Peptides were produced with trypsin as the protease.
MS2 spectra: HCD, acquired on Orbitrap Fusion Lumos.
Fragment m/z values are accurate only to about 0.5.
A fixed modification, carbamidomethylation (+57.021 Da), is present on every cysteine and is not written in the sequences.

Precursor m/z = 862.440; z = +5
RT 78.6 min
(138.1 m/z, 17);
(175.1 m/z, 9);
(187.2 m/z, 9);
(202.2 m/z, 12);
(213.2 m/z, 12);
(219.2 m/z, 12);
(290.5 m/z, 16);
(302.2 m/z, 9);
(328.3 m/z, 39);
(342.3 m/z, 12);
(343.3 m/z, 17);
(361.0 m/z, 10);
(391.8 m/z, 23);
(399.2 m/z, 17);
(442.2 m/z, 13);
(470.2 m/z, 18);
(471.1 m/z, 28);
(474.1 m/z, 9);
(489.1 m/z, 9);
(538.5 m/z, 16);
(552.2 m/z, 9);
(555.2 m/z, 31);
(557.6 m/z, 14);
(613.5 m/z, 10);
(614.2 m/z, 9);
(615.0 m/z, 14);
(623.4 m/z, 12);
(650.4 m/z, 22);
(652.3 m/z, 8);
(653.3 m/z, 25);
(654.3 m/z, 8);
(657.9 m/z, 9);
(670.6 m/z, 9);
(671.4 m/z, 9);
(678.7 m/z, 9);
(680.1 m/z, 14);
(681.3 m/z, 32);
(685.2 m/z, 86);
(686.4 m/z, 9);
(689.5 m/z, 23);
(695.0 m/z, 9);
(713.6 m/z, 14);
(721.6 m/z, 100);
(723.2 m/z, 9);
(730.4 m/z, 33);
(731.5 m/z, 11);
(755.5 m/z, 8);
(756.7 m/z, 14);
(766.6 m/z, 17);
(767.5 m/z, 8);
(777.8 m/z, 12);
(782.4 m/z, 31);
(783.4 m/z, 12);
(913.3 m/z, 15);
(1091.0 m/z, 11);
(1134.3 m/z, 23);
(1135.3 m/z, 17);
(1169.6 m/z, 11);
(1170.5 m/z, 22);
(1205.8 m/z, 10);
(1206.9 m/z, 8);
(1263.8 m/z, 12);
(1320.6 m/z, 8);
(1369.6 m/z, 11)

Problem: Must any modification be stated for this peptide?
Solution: The answer is yes: oxidation on M2.

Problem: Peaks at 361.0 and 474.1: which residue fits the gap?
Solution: The observed gap, 113.1, agrees with the residue mass of leucine or isoleucine (L/I), 113.1.

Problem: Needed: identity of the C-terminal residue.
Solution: It is arginine (R).

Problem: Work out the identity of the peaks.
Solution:
* 175.1 = y1 +R
* 213.2 = y3++ +LH
* 538.5 = y4 +L
* 685.2 = y5 +F
* 782.4 = y6 +P
* 391.8 = y6++
* 555.2 = y10++
* 766.6 = y14++
* 1134.3 = y20++
* 756.7 = y20+++
* 1169.6 = y21++ +A
* 1320.6 = y24++ +DDA
* 219.2 = b2 +AM(ox)
* 361.0 = b4 +AA
* 474.1 = b5 +L
* 623.4 = b12++
* 680.1 = b13++ +L
* 730.4 = b14++ +T
* 343.3 = y5++ or b4-H2O
* 783.4 = y6 isotope

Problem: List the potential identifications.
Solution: AM(ox)AALTDHPYASLTLPDDAASDCLFLRPGLPGATPFLLHR (0.99)

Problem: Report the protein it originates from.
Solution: Putative hydrolase DDAH2 (Ddah2, Q99LD8), residues 198 to 237.

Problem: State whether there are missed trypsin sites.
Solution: Count: 0.

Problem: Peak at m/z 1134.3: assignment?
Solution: The annotation at m/z 1134.3 is y20++, which stands for the last 20 residues (SDCLFLRPGLPGATPFLLHR), charge 2+.

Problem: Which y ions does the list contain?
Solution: y1, y3, y4, y5, y6, y10, y14, y20, y21 and y24.